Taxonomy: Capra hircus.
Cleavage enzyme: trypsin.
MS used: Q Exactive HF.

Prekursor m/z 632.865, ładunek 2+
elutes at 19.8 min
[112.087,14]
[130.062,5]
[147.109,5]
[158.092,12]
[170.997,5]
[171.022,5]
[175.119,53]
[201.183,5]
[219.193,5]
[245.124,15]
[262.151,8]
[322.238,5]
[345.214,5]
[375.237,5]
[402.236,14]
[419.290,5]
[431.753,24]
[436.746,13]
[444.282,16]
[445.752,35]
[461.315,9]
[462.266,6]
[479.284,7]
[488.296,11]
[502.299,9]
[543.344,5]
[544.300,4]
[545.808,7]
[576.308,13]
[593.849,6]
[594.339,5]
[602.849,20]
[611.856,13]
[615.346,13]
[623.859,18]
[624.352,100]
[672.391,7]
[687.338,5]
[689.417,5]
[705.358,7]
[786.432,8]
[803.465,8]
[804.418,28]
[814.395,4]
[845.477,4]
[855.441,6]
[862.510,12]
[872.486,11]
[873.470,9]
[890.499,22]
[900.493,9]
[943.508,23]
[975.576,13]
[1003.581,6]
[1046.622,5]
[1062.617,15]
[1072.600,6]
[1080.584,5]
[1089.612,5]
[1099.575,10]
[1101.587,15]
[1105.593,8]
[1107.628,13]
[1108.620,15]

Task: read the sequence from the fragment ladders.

Precursor m/z 632.865 at 2+ works out to 1263.715 Da neutral mass.

Start at 19.018 (water plus a proton) and follow the y series from the C-terminus:
y1 175.119: +156.101 = R
y2 262.151: +87.032 = S
y3 375.237: +113.086 = L/I
y4 462.266: +87.029 = S
y5 576.308: +114.042 = N
y6 705.358: +129.050 = E
y7 804.418: +99.060 = V
From the last y ion up to MH+: 460.30 = R with the terminal +304.21

b series, reading in from the N-terminus, initial value a proton (1.007):
b1 461.315: +460.308 = R with the terminal +304.21
b3 689.417: +228.102 = possibly D + L/I, or E + V, or M + P, or N + N
b4 803.465: +114.048 = N
b5 890.499: +87.034 = S
b6 1003.581: +113.082 = L/I
Whole peptide (MH+, less water) minus the last b ion: 243.13 = possibly R + S

The match is [iTRAQ8plex]-RVENSISR (calculated mass 1263.720 Da). The steps do not tell L from I, so the letters chosen there are not shown by the ladders.

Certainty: 99%
Interpreted peaks: 175.12 is y1 +R, 262.15 is y2 +S, 375.24 is y3 +I, 462.27 is y4 +S, 576.31 is y5 +N, 705.36 is y6 +E, 804.42 is y7 +V, 461.32 is b1 +[iTRAQ8plex]-R, 689.42 is b3 +VE, 803.47 is b4 +N, 402.24 is b4^2, 890.50 is b5 +S, 445.75 is b5^2, 1003.58 is b6 +I, 502.30 is b6^2, 545.81 is b7^2 +S, 158.09 is y1-NH3, 245.12 is y2-NH3, 687.34 is y6-H2O, 672.39 is b3-NH3, 786.43 is b4-NH3, 872.49 is b5-H2O, 873.47 is b5-NH3, 436.75 is b5-H2O^2, 1072.60 is b7-H2O, 623.86 is precursor-H2O^2, 624.35 is precursor-NH3^2, 112.09 is imm R-NH3